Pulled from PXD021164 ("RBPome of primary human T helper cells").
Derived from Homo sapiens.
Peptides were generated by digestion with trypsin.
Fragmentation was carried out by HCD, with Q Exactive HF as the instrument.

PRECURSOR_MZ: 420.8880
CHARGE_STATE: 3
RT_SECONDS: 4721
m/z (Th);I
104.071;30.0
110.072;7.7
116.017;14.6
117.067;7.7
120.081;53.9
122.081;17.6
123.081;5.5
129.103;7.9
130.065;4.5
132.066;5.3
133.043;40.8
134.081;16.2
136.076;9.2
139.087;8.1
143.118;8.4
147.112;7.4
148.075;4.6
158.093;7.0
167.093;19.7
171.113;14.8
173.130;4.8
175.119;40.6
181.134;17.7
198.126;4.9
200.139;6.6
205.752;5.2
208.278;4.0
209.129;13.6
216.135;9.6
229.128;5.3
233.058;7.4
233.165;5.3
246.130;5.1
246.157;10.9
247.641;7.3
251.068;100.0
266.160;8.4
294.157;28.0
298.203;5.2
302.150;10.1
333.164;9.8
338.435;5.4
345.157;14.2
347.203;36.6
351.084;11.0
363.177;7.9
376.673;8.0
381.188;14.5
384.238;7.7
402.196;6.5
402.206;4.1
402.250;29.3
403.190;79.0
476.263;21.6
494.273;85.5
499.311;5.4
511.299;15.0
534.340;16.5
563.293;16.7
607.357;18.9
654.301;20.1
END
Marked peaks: H immonium (110.072), F immonium (120.081), C(cam) immonium (133.043), y1-NH3 (158.093), a1 (167.093), y1 (175.119), y2-NH3 (229.128), y2 (246.157), b4^2 (247.641), a2 (266.160), b2 (294.157), y3 (347.203), b3-H2O (363.177), b3 (381.188), b4-H2O (476.263), b4 (494.273), y5 (607.357), b5 (654.301)
Possible sequences: {"H[Carbamidomethyl]VSLC[Carbamidomethyl]IFTAR": "60%", "[Carbamidomethyl]-HVSLC[Carbamidomethyl]IFTAR": "15%", "another sequence or form": "25%"}
Positional isomers that this scan does not fully resolve.
Observed mass: 1259.642 Da